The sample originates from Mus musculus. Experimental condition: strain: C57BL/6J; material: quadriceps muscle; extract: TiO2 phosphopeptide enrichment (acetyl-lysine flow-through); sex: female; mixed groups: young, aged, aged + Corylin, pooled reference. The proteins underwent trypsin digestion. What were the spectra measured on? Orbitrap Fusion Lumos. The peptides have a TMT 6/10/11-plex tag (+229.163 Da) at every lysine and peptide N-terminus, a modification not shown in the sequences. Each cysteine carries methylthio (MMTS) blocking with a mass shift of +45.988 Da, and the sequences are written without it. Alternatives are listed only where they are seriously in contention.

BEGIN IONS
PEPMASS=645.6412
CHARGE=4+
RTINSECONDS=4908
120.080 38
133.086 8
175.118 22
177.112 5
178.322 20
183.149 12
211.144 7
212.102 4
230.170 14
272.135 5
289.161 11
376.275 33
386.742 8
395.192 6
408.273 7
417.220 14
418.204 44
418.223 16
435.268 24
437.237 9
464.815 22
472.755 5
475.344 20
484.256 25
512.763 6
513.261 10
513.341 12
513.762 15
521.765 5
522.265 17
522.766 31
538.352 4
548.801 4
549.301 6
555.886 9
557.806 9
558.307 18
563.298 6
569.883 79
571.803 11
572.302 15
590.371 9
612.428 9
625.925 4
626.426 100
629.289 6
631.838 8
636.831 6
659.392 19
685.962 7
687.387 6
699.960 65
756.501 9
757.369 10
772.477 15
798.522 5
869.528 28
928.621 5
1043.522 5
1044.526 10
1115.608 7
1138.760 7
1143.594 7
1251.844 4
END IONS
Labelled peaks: b7^2 (626.426); b6^2 (569.883); b8^2 (699.960); imm. F (120.080); y1 (376.275); y6-H3PO4 (869.528); y6^2 (484.256); y6-H3PO4^2 (435.268); b4^2 (464.815); y2 (475.344); y4-H3PO4 (659.392); y5-H3PO4 (772.477); intact tag (230.170); b5^2 (513.341); int. LP-CO (183.149); y4 (757.369); b9^2 (756.501); y3 (590.371); y5-H3PO4^2 (386.742); int. LP (211.144); b6 (1138.760); b3^2 (408.273); b4 (928.621); b7 (1251.844)
Peptide call: VKELPLIFITPLS[+79.9663]DVK
P(correct): 99%
Monoisotopic mass: 2578.5360 Da | Mass error: -0.1 ppm | Share of listed intensity explained: 58% | Backbone bonds with an ion: 12 of 15 | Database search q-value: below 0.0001 | Observed mass: 2578.536 Da